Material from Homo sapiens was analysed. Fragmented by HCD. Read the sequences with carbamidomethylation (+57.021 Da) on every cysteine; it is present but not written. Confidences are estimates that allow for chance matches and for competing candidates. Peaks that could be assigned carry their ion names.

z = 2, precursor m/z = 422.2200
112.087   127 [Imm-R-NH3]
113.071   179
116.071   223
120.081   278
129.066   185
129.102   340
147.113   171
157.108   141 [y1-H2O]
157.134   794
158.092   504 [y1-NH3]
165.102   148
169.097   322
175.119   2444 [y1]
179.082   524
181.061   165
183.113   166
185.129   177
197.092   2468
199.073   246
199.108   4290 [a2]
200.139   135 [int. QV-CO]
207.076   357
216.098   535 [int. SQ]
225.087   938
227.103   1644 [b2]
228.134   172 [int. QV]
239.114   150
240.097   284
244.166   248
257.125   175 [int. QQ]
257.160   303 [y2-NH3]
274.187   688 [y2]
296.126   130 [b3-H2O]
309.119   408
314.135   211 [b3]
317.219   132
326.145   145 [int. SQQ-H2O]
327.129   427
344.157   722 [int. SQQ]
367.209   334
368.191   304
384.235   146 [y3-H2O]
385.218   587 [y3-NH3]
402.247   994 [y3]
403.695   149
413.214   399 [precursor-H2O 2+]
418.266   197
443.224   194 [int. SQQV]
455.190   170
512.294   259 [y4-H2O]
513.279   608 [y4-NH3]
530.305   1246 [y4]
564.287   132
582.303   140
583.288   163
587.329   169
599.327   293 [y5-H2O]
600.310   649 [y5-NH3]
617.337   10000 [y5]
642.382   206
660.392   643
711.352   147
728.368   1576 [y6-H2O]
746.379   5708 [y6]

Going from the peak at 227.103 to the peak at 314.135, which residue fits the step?
Between the peaks lies a gap of 87.032, matching serine (S), for which the residue mass is 87.032.

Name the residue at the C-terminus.
Arginine (R)

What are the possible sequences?
PESQQVR (very strong, 99%)

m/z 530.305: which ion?
The ion observed at m/z 530.305 is y4. It represents the last 4 residues (QQVR), charge 1+.